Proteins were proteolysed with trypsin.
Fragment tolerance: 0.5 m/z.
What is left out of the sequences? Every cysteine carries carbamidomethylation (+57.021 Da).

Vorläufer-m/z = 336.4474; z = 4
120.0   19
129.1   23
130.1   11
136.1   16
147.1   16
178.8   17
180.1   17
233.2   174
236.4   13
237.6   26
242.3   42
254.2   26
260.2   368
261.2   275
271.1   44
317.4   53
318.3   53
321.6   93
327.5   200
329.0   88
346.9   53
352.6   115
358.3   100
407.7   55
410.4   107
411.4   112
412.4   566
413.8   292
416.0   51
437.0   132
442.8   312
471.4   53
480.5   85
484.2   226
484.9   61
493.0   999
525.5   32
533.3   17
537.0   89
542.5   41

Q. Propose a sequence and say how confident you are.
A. NRIEKVEDVLK (99%)

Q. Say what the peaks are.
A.
* 129.1 = y1-H2O
* 237.6 = y4++
* 242.3 = y2-H2O
* 254.2 = b2-NH3
* 260.2 = y2
* 271.1 = b2
* 321.6 = b5++
* 329.0 = b8+++
* 358.3 = y9+++
* 410.4 = y10+++
* 416.0 = y7++
* 480.5 = y8++
* 493.0 = b8++
* 537.0 = y9++
* 542.5 = b9++

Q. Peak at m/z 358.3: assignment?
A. m/z 358.3 is identified as y9+++, representing the last 9 residues (IEKVEDVLK), charge 3+.